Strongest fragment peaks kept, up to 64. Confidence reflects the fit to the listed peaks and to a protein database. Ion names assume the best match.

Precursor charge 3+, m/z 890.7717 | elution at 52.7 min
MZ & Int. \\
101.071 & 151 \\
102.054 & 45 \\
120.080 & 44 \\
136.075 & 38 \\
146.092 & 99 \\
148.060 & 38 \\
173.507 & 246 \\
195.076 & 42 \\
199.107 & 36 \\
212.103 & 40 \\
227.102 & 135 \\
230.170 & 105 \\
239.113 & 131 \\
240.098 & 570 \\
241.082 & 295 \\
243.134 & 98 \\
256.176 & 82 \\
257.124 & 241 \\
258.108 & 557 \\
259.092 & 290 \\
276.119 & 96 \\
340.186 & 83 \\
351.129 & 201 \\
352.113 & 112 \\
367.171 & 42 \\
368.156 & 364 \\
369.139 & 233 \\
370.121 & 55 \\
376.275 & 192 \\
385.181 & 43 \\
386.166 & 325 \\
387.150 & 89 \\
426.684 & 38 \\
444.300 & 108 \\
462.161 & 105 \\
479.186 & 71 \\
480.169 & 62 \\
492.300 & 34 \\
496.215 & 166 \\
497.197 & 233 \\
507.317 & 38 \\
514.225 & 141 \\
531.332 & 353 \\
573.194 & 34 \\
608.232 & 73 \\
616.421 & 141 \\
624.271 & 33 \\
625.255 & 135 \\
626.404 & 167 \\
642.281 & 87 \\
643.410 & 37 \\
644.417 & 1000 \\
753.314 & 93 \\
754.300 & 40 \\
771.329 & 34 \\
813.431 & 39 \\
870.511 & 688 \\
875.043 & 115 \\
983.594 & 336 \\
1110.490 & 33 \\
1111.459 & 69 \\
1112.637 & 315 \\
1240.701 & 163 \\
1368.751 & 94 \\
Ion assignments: 101.071 imm. Q, 102.054 imm. E, 148.060 y1, 199.107 int PE-CO, 227.102 int PE, 230.170 intact tag, 243.134 int EL, 257.124 int QQ, 258.108 y2-H2O, 259.092 y2-NH3, 276.119 y2, 340.186 int LPE, 385.181 int QQQ, 386.166 y3-H2O, 387.150 y3-NH3, 444.300 b2, 514.225 y4-H2O, 531.332 b3, 616.421 a4, 626.404 b4-H2O, 644.417 b4, 771.329 y6-H2O, 870.511 b6, 983.594 b7, 1112.637 b8, 1240.701 b9, 1368.751 b10
Proposed peptide: [TMT6plex]-TLSLPELEQQQEQQQEQQQE
How sure: secure
PTMs: a TMT 6/10/11-plex tag on the N-terminus
Elemental formula: C108[13C]4H181N30[15N]O44
Calculated mass: 2669.2983 Da
Mass error: -1.9 ppm
Bonds covered: 10 of 19
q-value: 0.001
Protein: Apolipoprotein A-IV (APOA4, P06727)
Location: 367-386
Organism: Homo sapiens
Residues whose order the peaks leave open: T1-L2, P5-E6, Q11-Q18

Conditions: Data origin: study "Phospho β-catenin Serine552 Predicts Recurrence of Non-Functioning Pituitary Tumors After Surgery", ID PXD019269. The material is from Homo sapiens. Sample conditions: material: pituitary tumour tissue; clinical group: non-functioning pituitary tumour; extract: TiO2 phosphopeptide enrichment; tmt channels: non-invasive/non-recurrent (126), invasive (127, 129), recurrent (130); fraction: bRPLC fraction 2. Cleaved with trypsin. Instrument = LTQ Orbitrap; fragmentation = HCD.